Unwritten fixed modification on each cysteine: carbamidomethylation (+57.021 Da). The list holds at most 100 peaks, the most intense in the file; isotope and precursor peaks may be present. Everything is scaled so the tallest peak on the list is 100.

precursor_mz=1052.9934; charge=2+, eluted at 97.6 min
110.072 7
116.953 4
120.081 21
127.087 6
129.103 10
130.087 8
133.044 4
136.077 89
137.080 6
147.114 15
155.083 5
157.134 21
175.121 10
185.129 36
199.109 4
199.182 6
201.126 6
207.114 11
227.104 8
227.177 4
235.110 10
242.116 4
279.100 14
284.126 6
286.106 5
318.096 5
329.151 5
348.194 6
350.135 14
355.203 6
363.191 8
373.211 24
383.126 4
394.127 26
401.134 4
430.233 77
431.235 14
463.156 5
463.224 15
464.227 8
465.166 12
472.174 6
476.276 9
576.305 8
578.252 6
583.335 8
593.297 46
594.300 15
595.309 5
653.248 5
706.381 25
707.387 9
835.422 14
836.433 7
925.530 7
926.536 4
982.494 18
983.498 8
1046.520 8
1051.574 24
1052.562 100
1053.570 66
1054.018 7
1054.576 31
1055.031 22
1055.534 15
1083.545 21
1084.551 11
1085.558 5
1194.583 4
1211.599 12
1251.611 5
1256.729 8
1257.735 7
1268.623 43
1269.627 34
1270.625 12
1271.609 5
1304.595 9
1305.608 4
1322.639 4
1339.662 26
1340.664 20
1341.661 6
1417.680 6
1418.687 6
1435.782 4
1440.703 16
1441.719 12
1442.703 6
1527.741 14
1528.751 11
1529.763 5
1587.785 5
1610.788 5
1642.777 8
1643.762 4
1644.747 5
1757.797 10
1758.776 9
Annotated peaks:
ion	m/z
y1	147.114
y3	373.211
y4	430.233
y5	593.297
y6	706.381
y7	835.422
y8	982.494
y9	1083.545
y10	1211.599
y11	1268.623
y12	1339.662
y13	1440.703
y14	1527.741
y15	1642.777
y16	1757.797
b2	185.129
b3	348.194
b4	463.224
b5	578.252
y1-H2O	129.103
y1-NH3	130.087
y3-H2O	355.203
y10-NH3	1194.583
y12-NH3	1322.639
a2	157.134
int GP-CO	127.087
int GP	155.083
int PE-CO	199.109
int AY-CO	207.114
int PE	227.104
int AY	235.110
int YD	279.100
int GPE	284.126
int DDS	318.096
int AYD	350.135
int YDD	394.127
int AYDD	465.166
Imm-F	120.081
Imm-Y	136.077
Imm-Y isotope	137.080
y4 isotope	431.235
b4 isotope	464.227
y5 isotope	594.300
y6 isotope	707.387
y8 isotope	983.498
y9 isotope	1084.551
y9 2nd isotope	1085.558
y11 isotope	1269.627
y11 2nd isotope	1270.625
y12 isotope	1340.664
y12 2nd isotope	1341.661
y13 isotope	1441.719
y14 isotope	1528.751
y14 2nd isotope	1529.763
Proposed peptides: {"IAYDDSTAGQTFELYGPEK": "99%"}
Elemental formula: C94H137N21O34
Theoretical neutral mass: 2103.9637 Da
Intensity explained: 64%
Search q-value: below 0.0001
Source protein: NAD-dependent epimerase/dehydratase domain-containing protein (CAALFM_C301610WA, A0A1D8PJA6)
Protein's organism: Candida albicans
Stretches of unproven order: I1-A2, P17-E18

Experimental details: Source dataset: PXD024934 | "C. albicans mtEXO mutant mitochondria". The sample comes from Candida albicans. Sample details: material: isolated mitochondria; extract: FASP trypsin digest. The proteins had been digested by trypsin. For these measurements the instrument was LTQ Orbitrap Elite and fragmentation was done by HCD.